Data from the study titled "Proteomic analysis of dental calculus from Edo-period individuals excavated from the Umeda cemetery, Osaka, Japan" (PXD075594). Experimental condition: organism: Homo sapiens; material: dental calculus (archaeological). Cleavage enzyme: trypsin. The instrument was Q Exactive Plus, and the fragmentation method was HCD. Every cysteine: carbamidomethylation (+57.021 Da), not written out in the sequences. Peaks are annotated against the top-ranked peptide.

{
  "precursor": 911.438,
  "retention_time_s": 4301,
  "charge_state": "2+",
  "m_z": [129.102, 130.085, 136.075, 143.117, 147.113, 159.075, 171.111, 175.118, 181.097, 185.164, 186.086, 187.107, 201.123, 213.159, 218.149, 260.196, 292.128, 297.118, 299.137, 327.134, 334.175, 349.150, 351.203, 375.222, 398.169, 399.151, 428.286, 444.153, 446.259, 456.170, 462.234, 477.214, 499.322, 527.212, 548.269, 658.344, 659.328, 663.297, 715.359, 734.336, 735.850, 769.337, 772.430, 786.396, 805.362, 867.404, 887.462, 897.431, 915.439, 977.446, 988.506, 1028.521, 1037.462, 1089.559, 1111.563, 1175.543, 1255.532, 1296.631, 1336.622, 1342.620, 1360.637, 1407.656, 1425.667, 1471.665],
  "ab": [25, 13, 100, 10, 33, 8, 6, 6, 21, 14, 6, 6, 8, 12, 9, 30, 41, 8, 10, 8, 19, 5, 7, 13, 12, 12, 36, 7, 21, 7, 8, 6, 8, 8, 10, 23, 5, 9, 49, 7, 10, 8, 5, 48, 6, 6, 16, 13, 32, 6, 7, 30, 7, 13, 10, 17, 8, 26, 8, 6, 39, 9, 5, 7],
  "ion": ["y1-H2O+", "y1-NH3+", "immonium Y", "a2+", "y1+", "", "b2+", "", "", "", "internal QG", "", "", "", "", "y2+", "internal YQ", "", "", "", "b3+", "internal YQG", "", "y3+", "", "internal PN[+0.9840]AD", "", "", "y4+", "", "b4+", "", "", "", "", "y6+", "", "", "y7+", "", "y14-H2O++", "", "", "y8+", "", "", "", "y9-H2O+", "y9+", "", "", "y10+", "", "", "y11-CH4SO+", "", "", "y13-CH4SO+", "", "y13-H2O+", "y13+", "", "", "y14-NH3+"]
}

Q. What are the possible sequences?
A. GLYQGQM[+15.9949]LEAGPN[+0.9840]ADIK
Est. probability: 98%

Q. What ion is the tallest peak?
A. The peak at m/z 136.075 comes from immonium Y, that is, the immonium ion of tyrosine.

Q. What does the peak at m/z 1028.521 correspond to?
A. The peak at m/z 1028.521 comes from y10+, that is, the last 10 residues (LEAGPNADIK), charge 1+.

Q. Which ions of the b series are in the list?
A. b2, b3 and b4.

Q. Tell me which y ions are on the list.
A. y1, y2, y3, y4, y6, y7, y8, y9, y10 and y13.